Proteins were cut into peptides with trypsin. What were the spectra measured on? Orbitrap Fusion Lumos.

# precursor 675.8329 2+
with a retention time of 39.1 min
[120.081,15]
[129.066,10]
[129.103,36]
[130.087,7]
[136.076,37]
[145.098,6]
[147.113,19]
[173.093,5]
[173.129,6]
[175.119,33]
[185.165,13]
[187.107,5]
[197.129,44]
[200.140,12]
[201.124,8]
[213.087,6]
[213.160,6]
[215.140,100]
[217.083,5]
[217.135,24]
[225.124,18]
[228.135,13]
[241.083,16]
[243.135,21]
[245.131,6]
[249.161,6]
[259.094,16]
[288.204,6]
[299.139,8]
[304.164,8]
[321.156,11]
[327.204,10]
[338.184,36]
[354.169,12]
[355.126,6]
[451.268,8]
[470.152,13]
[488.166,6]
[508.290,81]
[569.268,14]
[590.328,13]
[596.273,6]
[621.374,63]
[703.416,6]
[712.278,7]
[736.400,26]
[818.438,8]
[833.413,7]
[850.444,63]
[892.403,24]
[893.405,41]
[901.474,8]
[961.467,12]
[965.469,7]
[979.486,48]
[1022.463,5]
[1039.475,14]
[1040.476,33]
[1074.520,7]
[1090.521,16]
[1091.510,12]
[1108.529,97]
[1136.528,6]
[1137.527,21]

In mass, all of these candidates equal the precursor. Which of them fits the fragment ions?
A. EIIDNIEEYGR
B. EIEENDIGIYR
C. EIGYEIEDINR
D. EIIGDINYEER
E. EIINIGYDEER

The peptide is EIEENDIGIYR (B).

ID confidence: almost certain, 99%
Annotated peaks:
175.119: y(1)
338.184: y(2)
451.268: y(3)
508.290: y(4)
621.374: y(5)
736.400: y(6)
850.444: y(7)
979.486: y(8)
1108.529: y(9)
243.135: b(2)
321.156: y(2)-NH3
833.413: y(7)-NH3
961.467: y(8)-H2O
1090.521: y(9)-H2O
1091.510: y(9)-NH3
225.124: b(2)-H2O
354.169: b(3)-H2O
712.278: b(6)-H2O
215.140: a(2)
241.083: internal EE-H2O
259.094: internal EE
488.166: internal EEND
136.076: imm Y